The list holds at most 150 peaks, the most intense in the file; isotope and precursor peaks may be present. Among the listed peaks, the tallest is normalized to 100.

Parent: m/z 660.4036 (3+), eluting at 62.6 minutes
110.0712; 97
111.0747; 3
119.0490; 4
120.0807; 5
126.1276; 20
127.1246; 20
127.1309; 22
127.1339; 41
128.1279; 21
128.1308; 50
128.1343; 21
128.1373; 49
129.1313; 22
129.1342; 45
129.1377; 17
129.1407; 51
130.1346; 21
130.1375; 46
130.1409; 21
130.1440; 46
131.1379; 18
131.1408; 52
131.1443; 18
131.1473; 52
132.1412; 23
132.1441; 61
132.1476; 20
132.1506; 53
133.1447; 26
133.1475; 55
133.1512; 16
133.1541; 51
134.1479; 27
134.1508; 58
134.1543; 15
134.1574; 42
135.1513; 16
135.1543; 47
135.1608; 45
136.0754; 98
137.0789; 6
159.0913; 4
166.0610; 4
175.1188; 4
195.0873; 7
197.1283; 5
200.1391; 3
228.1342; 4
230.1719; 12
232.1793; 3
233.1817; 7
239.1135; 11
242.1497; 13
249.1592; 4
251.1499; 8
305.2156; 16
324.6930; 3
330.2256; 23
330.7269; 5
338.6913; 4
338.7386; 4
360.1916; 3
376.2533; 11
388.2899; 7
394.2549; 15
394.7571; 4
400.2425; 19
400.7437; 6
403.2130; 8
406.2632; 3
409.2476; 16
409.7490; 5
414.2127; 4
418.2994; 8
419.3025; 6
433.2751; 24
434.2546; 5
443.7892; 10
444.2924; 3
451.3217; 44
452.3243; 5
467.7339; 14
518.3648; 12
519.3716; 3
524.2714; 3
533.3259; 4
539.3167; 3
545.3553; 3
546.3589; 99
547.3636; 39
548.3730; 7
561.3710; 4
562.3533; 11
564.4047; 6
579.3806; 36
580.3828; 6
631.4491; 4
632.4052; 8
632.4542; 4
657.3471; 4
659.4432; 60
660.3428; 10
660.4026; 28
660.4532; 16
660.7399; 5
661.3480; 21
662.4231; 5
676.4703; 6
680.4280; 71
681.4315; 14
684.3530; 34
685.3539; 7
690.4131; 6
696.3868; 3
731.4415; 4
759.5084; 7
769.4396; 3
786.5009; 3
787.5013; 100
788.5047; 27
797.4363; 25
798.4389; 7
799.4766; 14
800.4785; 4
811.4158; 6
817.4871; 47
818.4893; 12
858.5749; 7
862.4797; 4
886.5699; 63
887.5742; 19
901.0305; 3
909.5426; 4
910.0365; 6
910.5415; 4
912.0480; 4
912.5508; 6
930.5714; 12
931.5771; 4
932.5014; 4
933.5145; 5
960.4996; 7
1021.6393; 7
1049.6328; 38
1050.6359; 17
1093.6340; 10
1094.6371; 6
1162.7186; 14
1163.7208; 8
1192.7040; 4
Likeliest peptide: (tmtpro)-AGLLQVYIHTQK(tmtpro)
P(correct): 0.99
Modifications: a TMTpro tag on the N-terminus and a TMTpro tag on K12
Error: +1.5 ppm
Bond coverage: 10 of 11
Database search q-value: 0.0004
Precursor neutral mass: 1978.189 Da
Peak assignments:
451.3217 → y1 +K(tmtpro)
579.3806 → y2 +Q
680.4280 → y3 +T
817.4871 → y4 +H
409.2476 → y4²⁺
930.5714 → y5 +I
1093.6340 → y6 +Y
1192.7040 → y7 +V
376.2533 → b1 +(tmtpro)-A
433.2751 → b2 +G
546.3589 → b3 +L
787.5013 → b5 +LQ
886.5699 → b6 +V
1049.6328 → b7 +Y
1162.7186 → b8 +I
561.3710 → y2-H2O
562.3533 → y2-NH3
662.4231 → y3-H2O
799.4766 → y4-H2O
400.2425 → y4-H2O²⁺
518.3648 → a3
759.5084 → a5
858.5749 → a6
1021.6393 → a7
660.4026 → precursor³⁺
200.1391 → QV-CO internal
228.1342 → QV internal
239.1135 → HT internal
242.1497 → LQ internal
251.1499 → IH internal
414.2127 → YIH internal
110.0712 → immonium H
136.0754 → immonium Y
305.2156 → cleaved tag
126.1276 → tag reporter
127.1246 → tag reporter
127.1309 → tag reporter
127.1339 → tag reporter
128.1279 → tag reporter
128.1308 → tag reporter
128.1343 → tag reporter
128.1373 → tag reporter
129.1313 → tag reporter
129.1342 → tag reporter
129.1377 → tag reporter
129.1407 → tag reporter
130.1346 → tag reporter
130.1375 → tag reporter
130.1409 → tag reporter
130.1440 → tag reporter
131.1379 → tag reporter
131.1408 → tag reporter
131.1443 → tag reporter
131.1473 → tag reporter
132.1412 → tag reporter
132.1441 → tag reporter
132.1476 → tag reporter
132.1506 → tag reporter
133.1447 → tag reporter
133.1475 → tag reporter
133.1512 → tag reporter
133.1541 → tag reporter
134.1479 → tag reporter
134.1508 → tag reporter
134.1543 → tag reporter
134.1574 → tag reporter
135.1513 → tag reporter
135.1543 → tag reporter
135.1608 → tag reporter
111.0747 → immonium H+i
137.0789 → immonium Y+i
400.7437 → y4-H2O²⁺+i
409.7490 → y4²⁺+i
452.3243 → y1+i
519.3716 → a3+i
547.3636 → b3+i
580.3828 → y2+i
660.7399 → precursor³⁺+i
681.4315 → y3+i
788.5047 → b5+i
800.4785 → y4-H2O+i
818.4893 → y4+i
887.5742 → b6+i
931.5771 → y5+i
1050.6359 → b7+i
1094.6371 → y6+i
1163.7208 → b8+i

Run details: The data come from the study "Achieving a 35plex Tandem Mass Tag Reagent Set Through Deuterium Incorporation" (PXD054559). The specimen is from Homo sapiens. Experimental condition: material: cells. Protease: trypsin. The spectra were recorded with HCD fragmentation.